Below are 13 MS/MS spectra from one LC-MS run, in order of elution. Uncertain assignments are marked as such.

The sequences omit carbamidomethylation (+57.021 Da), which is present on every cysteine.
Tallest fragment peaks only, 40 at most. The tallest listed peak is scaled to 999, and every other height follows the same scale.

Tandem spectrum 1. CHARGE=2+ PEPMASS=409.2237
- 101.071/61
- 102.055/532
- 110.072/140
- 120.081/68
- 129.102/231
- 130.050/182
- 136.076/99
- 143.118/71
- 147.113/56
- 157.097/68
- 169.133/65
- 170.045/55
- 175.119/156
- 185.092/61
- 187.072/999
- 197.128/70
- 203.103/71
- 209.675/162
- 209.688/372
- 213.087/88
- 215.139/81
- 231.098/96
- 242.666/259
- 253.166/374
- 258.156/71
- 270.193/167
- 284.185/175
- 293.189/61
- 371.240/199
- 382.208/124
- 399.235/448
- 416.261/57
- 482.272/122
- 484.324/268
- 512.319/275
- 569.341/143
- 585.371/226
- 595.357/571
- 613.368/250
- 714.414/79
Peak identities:
- 102.055: immonium E
- 187.072: y2-18
- 197.128: internal-LT-18
- 203.103: internal-TE-28
- 213.087: internal-TE-18
- 215.139: internal-LT
- 231.098: internal-TE
- 253.166: b2-17
- 270.193: b2
- 371.240: a3
- 382.208: b3-17
- 399.235: b3
- 484.324: a4
- 512.319: b4
- 585.371: a5
- 595.357: b5-18
- 613.368: b5
Best hit: LRELTEG
ID confidence: more likely than not, 65%
Observed mass: 816.433 Da

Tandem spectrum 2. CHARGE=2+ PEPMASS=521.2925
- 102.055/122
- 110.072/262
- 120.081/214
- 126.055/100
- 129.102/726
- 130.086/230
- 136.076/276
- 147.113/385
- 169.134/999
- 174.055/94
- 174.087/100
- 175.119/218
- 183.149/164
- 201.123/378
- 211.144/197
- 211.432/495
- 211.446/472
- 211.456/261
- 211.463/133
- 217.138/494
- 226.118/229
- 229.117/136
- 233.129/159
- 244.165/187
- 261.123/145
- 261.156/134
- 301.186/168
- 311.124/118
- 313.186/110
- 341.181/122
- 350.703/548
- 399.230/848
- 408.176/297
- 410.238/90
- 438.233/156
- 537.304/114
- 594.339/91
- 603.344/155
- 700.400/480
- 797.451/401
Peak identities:
- 129.102: y1-18
- 130.086: y1-17
- 147.113: y1
- 217.138: a2
- 261.156: y2
- 313.186: internal-VVN
- 341.181: internal-PGSV
- 350.703: y7^2
- 399.230: y8^2
- 438.233: internal-PPGSV
- 537.304: internal-PPGSVV
- 603.344: y6
- 700.400: y7
- 797.451: y8
Best hit: LMPPGSVVNK
ID confidence: highly likely, 90%
Backbone bonds with an ion: 5 of 9; Observed mass: 1040.570 Da

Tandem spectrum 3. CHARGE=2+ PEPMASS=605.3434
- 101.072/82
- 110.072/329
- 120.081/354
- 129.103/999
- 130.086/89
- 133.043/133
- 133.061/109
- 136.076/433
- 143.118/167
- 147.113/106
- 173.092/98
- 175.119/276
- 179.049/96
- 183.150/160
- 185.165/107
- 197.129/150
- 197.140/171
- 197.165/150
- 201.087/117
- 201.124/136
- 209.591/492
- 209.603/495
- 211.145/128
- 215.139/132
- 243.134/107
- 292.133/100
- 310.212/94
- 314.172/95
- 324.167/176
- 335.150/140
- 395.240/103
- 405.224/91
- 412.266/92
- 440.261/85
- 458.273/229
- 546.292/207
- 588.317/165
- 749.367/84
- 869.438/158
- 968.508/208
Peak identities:
- 136.076: immonium Y
- 175.119: y1
- 869.438: y7
- 968.508: y8
Best hit: KIVSITETYR
ID confidence: more likely than not, 75%
Observed mass: 1208.672 Da

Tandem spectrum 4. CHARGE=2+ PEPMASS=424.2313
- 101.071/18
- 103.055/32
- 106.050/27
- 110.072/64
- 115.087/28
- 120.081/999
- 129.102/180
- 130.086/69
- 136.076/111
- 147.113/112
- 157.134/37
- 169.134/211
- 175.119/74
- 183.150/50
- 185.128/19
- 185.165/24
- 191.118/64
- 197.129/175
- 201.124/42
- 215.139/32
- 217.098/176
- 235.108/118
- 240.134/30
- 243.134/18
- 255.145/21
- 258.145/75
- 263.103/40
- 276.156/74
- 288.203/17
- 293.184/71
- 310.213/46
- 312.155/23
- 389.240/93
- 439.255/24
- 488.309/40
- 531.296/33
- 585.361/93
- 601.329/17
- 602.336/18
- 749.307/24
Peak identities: no assignments
Best hit: unassigned
Observed mass: 846.448 Da

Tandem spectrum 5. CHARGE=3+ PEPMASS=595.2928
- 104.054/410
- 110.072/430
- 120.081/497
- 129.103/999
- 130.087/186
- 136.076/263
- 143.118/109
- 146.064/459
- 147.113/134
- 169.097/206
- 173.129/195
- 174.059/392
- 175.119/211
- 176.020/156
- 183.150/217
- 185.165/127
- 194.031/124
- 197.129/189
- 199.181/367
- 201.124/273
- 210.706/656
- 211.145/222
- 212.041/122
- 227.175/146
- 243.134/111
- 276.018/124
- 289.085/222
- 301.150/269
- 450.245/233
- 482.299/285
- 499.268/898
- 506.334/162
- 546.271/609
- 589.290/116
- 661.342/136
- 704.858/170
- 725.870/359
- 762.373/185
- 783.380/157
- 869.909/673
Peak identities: no assignments
Best hit: not identified
Observed mass: 1782.857 Da

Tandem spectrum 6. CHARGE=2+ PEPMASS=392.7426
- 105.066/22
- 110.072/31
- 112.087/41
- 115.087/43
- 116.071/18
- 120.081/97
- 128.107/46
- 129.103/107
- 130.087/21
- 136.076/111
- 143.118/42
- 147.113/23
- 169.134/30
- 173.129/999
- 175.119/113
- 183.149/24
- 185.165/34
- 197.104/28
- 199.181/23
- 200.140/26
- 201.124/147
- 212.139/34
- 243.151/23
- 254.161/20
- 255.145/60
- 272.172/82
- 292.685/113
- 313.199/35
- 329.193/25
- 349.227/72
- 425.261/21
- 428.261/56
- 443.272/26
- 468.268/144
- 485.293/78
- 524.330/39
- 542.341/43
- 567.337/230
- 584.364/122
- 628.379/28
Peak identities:
- 112.087: immonium R-17
- 173.129: a2
- 175.119: y1
- 201.124: b2
- 243.151: y4^2
- 292.685: y5^2
- 468.268: y4-17
- 485.293: y4
- 567.337: y5-17
- 584.364: y5
Best hit: TVVPGRR
ID confidence: less likely, 30%
Observed mass: 783.471 Da

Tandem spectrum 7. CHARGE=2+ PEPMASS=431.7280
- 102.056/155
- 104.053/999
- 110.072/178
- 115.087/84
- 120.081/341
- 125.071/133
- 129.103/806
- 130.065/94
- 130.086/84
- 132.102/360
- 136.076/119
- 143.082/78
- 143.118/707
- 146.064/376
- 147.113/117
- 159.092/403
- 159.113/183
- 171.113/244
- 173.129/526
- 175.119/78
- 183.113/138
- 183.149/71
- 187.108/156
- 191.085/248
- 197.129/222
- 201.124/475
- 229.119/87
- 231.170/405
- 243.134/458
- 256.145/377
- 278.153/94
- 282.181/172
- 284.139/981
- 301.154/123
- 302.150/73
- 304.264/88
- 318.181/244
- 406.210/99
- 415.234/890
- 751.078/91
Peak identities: no assignments
Best hit: no confident match
Observed mass: 861.441 Da

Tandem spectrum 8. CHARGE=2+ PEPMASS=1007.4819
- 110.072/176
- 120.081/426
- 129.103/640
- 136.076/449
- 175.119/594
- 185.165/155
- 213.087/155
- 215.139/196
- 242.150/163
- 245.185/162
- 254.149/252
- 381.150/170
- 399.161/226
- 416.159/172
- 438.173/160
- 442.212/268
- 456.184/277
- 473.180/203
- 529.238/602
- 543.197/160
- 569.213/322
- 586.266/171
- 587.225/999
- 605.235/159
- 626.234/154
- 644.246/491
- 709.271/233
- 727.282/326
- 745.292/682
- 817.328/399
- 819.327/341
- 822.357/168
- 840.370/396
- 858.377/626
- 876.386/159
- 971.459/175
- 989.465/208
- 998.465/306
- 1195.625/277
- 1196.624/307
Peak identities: no assignments
Best hit: no peptide assigned
Observed mass: 2012.949 Da

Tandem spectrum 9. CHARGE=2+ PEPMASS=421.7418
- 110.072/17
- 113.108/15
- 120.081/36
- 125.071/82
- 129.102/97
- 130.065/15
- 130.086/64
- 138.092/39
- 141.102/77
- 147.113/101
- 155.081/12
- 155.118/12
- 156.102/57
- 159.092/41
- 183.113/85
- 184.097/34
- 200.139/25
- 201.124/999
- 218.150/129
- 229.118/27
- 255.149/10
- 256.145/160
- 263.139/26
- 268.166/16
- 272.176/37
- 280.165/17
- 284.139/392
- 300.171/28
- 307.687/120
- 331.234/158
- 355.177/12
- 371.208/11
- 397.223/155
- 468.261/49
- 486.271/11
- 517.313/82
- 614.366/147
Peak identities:
- 129.102: y1-18
- 130.086: y1-17
- 147.113: y1
- 159.092: immonium W
- 200.139: y2-18
- 201.124: a2
- 218.150: y2
- 229.118: b2
- 256.145: internal-PW-28
- 272.176: internal-WL-28
- 284.139: internal-PW
- 300.171: internal-WL
- 307.687: y5^2
- 331.234: y3
- 371.208: internal-WLA
- 397.223: internal-LPW
- 468.261: internal-PWLA
- 517.313: y4
- 614.366: y5
Best hit: DLPWLAK
ID confidence: highly likely, 90%
Backbone bonds with an ion: 5 of 6; Observed mass: 841.469 Da

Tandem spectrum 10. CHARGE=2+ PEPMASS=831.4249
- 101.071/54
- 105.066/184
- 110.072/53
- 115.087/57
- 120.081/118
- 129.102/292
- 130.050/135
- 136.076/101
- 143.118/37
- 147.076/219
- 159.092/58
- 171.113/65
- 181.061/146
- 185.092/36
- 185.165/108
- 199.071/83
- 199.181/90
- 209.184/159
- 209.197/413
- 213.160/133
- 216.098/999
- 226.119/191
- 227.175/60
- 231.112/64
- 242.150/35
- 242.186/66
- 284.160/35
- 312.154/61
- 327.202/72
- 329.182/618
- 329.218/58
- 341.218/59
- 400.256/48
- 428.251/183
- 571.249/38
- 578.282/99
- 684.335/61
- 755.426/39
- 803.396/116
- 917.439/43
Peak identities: no assignments
Best hit: no reliable match
Observed mass: 1660.835 Da

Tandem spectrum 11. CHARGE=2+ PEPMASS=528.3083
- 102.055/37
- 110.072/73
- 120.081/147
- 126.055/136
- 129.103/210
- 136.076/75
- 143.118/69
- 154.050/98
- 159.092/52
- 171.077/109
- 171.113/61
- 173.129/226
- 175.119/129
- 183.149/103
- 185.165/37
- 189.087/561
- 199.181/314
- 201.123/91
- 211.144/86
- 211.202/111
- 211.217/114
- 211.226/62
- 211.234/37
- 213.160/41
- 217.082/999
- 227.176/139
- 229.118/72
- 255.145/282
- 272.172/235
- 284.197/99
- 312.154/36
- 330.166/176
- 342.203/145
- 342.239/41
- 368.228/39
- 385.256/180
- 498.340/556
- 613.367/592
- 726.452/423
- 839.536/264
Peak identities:
- 102.055: immonium E
- 175.119: y1
- 199.181: a2
- 227.176: b2
- 312.154: internal-ESL-18
- 330.166: internal-ESL
- 342.203: b3
- 368.228: y3-17
- 385.256: y3
- 498.340: y4
Best hit: LLDESLPLR
ID confidence: about even, 60%
Observed mass: 1054.602 Da

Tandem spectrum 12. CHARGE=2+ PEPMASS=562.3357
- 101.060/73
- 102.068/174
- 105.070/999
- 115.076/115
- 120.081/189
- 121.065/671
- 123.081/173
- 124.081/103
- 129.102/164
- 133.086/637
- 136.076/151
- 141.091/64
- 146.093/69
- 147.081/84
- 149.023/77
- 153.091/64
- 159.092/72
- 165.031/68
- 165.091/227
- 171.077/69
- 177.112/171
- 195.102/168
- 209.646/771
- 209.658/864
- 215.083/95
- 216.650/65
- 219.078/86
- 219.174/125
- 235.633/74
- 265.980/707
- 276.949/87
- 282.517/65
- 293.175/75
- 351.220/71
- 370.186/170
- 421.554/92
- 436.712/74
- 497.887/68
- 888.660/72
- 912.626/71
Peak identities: no assignments
Best hit: unidentified
Observed mass: 1122.657 Da

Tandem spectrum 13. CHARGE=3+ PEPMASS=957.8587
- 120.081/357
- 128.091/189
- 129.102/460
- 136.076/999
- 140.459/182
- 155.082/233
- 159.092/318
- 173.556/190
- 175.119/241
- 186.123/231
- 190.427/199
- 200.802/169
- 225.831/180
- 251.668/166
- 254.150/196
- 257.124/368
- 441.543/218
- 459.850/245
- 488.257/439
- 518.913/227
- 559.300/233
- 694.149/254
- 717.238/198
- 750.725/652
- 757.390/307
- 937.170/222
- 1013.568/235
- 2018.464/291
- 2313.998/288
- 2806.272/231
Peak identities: no assignments
Best hit: unknown
Observed mass: 2870.554 Da

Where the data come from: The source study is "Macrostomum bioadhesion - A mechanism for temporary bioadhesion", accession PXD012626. Sample origin: Macrostomum lignano. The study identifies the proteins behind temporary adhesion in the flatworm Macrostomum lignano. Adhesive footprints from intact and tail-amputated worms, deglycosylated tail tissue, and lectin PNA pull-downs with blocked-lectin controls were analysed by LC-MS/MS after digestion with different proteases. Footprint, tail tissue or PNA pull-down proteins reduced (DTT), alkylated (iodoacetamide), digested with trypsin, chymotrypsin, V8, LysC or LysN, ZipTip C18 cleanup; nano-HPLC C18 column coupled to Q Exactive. Sample details: strain: DV1. The enzyme used for digestion was trypsin. Fragment spectra were generated by HCD and measured on Q Exactive.